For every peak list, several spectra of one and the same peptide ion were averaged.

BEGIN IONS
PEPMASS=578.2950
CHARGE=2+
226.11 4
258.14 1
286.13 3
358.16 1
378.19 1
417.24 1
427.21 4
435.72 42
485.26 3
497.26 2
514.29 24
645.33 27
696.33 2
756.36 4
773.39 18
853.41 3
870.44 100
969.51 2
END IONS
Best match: DAVPQMPLER
Certainty: near certain, 99%
Modified residues: none
Chemical formula: C49H82N14O16S
Explained intensity: 100%
Cleavages seen: 6 of 9
Residues whose order the peaks leave open: D1-A2, L8-R10
Fragment ions: int(PQ) (226.11); a3 (258.14); b3 (286.13); y6-H2O^2 (378.19); y3 (417.24); y7-NH3^2 (427.21); y7^2 (435.72); y8^2 (485.26); y4-NH3 (497.26); y4 (514.29); y5 (645.33); int(PQMPLE) (696.33); y6-NH3 (756.36); y6 (773.39); y7-NH3 (853.41); y7 (870.44); y8 (969.51)

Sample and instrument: The sample comes from Zea mays. Ion dissociation was performed by CID.